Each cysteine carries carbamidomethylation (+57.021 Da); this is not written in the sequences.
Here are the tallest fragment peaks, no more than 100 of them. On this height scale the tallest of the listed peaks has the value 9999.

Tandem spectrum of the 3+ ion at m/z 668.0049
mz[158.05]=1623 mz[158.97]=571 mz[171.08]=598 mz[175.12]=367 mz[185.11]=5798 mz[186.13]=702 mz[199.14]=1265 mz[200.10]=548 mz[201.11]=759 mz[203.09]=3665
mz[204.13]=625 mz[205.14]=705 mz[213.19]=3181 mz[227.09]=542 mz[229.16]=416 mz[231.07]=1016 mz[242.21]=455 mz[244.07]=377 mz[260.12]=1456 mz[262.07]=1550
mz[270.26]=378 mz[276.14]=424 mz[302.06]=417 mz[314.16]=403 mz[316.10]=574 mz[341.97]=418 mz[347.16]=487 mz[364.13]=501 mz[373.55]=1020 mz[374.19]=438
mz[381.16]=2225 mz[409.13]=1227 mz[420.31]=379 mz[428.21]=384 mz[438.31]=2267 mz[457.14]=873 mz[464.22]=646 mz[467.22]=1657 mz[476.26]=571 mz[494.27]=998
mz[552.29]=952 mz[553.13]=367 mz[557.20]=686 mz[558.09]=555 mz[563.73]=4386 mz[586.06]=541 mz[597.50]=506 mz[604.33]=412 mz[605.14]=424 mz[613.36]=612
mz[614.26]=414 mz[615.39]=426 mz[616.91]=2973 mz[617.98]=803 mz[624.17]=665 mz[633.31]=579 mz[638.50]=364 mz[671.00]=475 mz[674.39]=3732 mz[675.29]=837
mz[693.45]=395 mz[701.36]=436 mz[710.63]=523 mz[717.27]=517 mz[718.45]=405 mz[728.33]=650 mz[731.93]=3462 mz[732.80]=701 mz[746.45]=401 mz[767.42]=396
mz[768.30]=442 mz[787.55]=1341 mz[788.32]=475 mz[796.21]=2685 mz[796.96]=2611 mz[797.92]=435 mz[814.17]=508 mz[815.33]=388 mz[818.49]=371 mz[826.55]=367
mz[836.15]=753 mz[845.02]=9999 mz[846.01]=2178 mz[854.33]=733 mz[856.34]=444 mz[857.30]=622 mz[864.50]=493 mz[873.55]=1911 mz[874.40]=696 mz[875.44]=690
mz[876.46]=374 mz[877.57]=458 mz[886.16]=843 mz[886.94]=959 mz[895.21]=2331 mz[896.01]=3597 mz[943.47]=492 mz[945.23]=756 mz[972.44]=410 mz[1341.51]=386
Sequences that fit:
1. LVTPEDDELDELR(+10.01)PGQR(+10.01) [0.99]
Modified residues: a heavy SILAC label on R13 and a heavy SILAC label on R17; Protein match: Protein VAC14 homolog (VAC14, Q08AM6); Protein's organism: Homo sapiens; Measured neutral mass: 2000.993 Da; Order not shown by the fragments: L1-V2, L9-D10, P14-Q16
Annotation:
185.11: y_1
213.19: b_2
314.16: b_3
438.31: y_7++
467.22: y_4
552.29: y_9++
563.73: y_14+++
615.39: y_5-H2O
616.91: y_10++
633.31: y_5
674.39: y_11++
731.93: y_12++
746.45: y_6
787.55: y_13-H2O++
796.21: y_13++
845.02: y_14++
895.21: y_15++

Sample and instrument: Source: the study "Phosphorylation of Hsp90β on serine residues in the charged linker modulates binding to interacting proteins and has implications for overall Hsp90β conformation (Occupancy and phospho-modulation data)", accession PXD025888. The material is from Homo sapiens. Data were collected on Orbitrap Fusion. Expect fragment mass errors of up to 0.5 m/z.